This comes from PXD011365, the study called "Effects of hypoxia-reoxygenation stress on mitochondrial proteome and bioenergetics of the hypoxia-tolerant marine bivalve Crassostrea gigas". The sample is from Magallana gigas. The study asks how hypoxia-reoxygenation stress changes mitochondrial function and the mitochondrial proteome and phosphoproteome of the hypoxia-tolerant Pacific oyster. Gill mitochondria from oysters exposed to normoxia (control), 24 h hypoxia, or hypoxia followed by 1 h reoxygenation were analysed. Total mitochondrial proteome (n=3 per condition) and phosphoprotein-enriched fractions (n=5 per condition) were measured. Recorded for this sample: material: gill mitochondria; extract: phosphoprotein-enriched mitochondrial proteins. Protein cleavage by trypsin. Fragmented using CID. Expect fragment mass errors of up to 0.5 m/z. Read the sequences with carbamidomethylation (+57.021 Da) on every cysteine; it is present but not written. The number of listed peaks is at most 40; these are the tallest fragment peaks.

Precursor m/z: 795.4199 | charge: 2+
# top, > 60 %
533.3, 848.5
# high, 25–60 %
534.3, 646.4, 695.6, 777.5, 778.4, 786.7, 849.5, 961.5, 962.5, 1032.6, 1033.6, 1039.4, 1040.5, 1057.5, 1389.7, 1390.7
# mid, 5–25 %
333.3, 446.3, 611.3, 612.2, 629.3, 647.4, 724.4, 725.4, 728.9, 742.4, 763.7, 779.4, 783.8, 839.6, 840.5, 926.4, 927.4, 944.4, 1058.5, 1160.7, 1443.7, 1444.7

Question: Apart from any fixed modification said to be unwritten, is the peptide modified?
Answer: No.

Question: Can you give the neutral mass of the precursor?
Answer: 1588.825 Da; that is (m/z − 1.00728) times 2.

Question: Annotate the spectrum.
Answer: {"333.3": "y2", "446.3": "y3", "533.3": "y4", "646.4": "y5", "777.5": "y6", "848.5": "y7", "961.5": "y8", "1032.6": "y9", "1160.7": "y10", "1389.7": "y12", "695.6": "y12^2+", "629.3": "b6", "742.4": "b7", "944.4": "b9", "1057.5": "b10", "1443.7": "b13", "611.3": "b6-18", "724.4": "b7-18", "926.4": "b9-18", "1039.4": "b10-18", "786.7": "parent-18^2+", "534.3": "y4 isotope", "647.4": "y5 isotope", "849.5": "y7 isotope", "962.5": "y8 isotope", "1033.6": "y9 isotope", "1058.5": "b10 isotope", "1390.7": "y12 isotope", "1444.7": "b13 isotope"}

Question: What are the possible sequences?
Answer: TVNDQALAMLSLWK [0.99]

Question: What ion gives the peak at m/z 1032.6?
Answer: That peak, m/z 1032.6, is y9: the last 9 residues (ALAMLSLWK), charge 1+.

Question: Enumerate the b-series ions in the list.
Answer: b6, b7, b9, b10 and b13.

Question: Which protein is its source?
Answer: Ankyrin-2 (CGI_10019530, K1Q086), residues 1753 to 1766; it is shared, with other genes numbering 1.